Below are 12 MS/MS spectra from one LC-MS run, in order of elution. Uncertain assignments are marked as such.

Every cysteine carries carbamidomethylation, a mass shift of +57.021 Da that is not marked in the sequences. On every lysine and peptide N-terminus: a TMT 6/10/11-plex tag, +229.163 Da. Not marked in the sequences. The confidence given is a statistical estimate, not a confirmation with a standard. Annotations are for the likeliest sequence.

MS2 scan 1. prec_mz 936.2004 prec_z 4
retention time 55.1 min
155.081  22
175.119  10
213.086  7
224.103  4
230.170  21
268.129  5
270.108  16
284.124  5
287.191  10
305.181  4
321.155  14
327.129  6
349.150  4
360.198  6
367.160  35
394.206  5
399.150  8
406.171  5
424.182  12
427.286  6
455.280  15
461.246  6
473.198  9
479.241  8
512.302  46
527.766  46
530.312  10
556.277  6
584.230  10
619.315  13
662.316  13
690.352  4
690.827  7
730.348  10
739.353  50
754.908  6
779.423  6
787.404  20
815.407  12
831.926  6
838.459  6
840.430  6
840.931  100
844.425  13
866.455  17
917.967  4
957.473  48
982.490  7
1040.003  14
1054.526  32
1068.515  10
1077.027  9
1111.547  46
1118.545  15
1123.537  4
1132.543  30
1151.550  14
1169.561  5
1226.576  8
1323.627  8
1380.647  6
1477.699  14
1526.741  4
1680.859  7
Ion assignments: nothing assigned
Suggested sequence: no confident match

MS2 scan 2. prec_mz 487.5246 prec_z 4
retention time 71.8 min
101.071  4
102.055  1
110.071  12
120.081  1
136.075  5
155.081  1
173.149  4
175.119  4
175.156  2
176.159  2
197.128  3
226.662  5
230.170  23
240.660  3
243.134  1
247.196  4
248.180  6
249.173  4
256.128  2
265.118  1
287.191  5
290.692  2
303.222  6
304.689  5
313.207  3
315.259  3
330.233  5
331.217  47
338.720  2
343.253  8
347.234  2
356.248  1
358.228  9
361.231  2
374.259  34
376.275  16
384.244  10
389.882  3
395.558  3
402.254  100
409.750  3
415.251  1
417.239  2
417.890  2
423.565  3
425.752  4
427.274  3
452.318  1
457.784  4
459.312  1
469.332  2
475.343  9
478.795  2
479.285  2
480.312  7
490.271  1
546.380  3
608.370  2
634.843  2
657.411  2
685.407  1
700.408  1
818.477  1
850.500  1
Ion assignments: nothing assigned
Suggested sequence: no confident match

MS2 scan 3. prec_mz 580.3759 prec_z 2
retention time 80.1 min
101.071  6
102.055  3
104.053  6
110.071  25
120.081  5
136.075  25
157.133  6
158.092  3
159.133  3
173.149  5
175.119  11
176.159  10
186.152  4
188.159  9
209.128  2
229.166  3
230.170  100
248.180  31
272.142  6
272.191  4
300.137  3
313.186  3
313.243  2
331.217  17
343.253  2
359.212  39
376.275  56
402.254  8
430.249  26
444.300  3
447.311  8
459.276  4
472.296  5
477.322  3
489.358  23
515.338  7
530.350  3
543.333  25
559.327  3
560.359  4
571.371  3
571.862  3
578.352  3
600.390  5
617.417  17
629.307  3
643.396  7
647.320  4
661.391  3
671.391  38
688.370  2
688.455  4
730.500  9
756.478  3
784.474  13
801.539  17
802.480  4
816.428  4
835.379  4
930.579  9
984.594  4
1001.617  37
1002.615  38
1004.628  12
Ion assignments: nothing assigned
Suggested sequence: unassigned

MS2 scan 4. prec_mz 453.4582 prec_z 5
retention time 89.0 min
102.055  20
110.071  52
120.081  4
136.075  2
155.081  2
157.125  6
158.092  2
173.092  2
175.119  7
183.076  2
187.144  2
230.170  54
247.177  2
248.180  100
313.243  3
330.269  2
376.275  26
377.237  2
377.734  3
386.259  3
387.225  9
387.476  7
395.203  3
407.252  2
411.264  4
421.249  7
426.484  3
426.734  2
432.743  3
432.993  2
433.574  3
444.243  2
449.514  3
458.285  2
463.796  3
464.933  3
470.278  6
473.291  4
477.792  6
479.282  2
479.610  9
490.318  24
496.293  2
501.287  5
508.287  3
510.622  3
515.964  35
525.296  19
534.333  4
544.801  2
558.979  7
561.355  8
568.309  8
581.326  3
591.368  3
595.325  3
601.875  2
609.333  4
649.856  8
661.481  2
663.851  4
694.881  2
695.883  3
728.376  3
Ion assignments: nothing assigned
Suggested sequence: unidentified

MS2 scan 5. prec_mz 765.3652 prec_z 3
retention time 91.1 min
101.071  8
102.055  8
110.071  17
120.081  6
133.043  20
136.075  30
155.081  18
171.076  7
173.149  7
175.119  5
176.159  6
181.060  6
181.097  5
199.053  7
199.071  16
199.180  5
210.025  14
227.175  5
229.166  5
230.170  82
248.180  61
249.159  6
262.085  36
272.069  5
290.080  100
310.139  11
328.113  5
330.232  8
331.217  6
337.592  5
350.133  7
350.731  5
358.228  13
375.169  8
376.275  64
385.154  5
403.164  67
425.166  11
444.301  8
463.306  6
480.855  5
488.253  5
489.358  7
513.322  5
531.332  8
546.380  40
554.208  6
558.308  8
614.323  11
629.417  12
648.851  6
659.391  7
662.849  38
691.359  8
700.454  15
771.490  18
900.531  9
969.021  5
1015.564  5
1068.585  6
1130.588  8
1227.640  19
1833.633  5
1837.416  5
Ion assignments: nothing assigned
Suggested sequence: none found

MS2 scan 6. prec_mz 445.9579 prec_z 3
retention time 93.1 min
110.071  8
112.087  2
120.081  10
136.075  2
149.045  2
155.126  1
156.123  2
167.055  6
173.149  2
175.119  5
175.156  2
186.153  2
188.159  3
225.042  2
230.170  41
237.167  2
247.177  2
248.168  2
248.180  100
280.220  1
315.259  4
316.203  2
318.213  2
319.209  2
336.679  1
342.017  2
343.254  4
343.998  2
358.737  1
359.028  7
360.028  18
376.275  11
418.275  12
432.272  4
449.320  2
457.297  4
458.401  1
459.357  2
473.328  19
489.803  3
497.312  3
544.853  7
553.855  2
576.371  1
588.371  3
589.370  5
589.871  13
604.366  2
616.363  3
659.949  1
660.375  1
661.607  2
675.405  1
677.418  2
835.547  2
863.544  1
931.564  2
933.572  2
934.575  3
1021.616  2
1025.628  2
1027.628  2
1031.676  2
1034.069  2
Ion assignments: nothing assigned
Suggested sequence: no confident match

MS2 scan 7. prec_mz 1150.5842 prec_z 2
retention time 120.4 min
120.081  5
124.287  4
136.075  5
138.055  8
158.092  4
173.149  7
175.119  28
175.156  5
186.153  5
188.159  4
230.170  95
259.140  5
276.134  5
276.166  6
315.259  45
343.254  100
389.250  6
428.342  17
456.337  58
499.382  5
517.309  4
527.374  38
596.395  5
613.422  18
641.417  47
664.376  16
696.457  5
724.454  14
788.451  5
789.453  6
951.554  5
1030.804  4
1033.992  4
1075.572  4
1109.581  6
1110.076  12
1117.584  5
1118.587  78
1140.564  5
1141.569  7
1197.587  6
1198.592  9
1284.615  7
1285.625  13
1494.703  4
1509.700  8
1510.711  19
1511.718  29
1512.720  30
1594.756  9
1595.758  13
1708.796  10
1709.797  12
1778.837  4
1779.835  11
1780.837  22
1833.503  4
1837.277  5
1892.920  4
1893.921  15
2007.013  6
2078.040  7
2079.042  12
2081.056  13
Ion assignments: nothing assigned
Suggested sequence: no confident match

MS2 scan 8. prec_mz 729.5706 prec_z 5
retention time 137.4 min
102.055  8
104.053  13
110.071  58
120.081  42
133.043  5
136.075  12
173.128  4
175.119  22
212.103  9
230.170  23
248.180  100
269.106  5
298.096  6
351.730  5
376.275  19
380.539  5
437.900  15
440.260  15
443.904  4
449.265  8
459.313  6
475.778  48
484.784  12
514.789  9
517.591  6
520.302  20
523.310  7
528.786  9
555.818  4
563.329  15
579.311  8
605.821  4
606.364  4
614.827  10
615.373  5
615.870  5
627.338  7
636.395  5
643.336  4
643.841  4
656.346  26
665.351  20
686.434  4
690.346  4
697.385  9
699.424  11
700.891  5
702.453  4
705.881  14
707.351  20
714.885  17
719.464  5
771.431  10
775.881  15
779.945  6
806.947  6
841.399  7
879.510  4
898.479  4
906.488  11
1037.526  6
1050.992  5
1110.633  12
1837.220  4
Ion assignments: nothing assigned
Suggested sequence: unassigned

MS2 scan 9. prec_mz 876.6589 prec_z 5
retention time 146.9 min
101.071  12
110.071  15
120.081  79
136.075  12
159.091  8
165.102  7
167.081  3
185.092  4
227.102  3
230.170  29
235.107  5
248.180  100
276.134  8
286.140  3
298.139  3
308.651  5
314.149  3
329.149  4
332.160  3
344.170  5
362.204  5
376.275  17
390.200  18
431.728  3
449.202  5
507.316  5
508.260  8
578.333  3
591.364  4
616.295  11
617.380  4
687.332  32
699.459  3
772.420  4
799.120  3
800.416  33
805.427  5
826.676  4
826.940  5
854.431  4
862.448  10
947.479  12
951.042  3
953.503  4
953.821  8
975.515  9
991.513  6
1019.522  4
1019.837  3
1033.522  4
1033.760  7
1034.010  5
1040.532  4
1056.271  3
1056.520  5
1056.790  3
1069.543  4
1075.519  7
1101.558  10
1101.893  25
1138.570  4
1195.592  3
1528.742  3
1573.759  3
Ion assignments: nothing assigned
Suggested sequence: unidentified

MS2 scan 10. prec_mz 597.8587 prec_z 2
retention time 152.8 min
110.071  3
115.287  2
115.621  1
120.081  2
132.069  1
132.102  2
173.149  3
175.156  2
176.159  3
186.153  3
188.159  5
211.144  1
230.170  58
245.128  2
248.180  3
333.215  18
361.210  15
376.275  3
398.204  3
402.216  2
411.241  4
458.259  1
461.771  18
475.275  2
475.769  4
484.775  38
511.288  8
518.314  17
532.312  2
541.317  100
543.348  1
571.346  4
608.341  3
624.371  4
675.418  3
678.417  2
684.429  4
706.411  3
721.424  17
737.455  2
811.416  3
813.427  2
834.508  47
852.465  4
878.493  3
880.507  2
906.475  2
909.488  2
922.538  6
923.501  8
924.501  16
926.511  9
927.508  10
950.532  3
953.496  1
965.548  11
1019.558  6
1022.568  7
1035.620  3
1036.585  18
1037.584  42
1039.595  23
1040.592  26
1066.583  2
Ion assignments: nothing assigned
Suggested sequence: none found

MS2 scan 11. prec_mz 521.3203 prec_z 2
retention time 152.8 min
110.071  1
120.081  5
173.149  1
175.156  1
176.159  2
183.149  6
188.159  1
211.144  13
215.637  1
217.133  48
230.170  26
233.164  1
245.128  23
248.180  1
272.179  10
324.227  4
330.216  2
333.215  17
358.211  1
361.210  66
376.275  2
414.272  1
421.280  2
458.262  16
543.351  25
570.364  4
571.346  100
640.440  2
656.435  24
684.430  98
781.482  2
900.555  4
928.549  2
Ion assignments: nothing assigned
Suggested sequence: no peptide assigned

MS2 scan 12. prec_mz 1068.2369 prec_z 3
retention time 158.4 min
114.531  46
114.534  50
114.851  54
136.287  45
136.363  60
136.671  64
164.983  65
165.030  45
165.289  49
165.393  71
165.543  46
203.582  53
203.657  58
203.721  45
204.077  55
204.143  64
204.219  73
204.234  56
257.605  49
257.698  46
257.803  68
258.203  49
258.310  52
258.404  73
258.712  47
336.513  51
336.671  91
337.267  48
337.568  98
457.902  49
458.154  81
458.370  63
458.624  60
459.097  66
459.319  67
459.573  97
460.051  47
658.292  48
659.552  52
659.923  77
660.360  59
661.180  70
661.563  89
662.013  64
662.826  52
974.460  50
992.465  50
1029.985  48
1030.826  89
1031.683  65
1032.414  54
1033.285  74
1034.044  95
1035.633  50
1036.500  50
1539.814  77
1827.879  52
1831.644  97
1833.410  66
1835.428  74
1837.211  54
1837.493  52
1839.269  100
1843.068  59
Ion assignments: nothing assigned
Suggested sequence: unidentified

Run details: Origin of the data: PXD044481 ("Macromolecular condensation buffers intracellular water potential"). Organism: Mus musculus. Digest: trypsin. Setup: Q Exactive, HCD.